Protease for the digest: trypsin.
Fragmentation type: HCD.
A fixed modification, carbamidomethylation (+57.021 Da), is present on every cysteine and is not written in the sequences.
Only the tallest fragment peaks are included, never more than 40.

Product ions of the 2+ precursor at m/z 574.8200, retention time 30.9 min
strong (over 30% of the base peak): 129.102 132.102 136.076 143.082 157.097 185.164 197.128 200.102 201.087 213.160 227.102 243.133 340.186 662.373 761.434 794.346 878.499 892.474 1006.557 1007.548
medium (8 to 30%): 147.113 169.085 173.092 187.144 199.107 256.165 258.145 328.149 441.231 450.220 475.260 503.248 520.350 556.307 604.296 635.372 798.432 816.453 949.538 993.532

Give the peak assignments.
129.102: y1-H2O; 143.082: b1; 147.113: y1; 200.102: b2; 256.165: AAL internal; 520.350: y4; 878.499: y8; 949.538: y9; 1006.557: y10

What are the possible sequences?
(+43.01)-VGASEAALFLK - 0.99

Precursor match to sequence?
Error +1.5 ppm vs. calculated m/z 574.8191.

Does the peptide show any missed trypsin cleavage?
It has none.

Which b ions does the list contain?
b1 and b2.